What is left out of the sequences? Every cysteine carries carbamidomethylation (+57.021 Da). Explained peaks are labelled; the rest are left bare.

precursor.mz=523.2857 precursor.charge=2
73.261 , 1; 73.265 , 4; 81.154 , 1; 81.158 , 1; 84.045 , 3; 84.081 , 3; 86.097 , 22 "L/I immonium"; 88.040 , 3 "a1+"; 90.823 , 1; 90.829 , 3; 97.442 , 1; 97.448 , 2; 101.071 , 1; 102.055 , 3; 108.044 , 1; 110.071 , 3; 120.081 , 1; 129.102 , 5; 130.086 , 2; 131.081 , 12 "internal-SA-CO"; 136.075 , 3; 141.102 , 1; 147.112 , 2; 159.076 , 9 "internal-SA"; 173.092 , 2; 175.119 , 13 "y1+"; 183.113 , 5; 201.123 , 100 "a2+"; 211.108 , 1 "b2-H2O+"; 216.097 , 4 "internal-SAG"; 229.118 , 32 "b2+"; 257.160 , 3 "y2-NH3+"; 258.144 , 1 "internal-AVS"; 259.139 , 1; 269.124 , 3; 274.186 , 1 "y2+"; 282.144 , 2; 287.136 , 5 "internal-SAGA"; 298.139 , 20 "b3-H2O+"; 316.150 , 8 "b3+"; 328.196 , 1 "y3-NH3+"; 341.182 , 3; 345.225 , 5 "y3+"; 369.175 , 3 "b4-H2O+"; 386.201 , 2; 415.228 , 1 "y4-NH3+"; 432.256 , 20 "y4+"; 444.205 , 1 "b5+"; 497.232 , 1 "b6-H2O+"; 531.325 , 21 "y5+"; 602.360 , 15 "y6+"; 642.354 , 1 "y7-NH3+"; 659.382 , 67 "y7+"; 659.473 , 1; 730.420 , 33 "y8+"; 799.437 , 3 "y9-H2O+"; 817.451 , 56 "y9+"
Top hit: DLSAGAVSAVR
How sure: high
Modifications: none | Formula: C43H76N14O16 | Theoretical neutral mass: 1044.5564 Da | Error: +0.5 ppm | Explained intensity: 88% | Backbone bonds with an ion: 9 of 10 | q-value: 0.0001 | From protein: Isoaspartyl peptidase/L-asparaginase (Asrgl1, Q8C0M9) | Location: 103-113 | Protein's organism: Mus musculus | Neutral mass: 1044.557 Da

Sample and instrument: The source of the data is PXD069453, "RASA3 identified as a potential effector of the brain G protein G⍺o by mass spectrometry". The sample derives from Mus musculus. Sample details: material: whole brain lysate immunoprecipitate; treatment: anti-Gαo IP, GTPγS; dose: 100 µM nucleotide; extract: gel plug in-gel tryptic digest. Digestion of the proteins employed trypsin. The instrument was Q Exactive Plus, and the fragmentation method was HCD.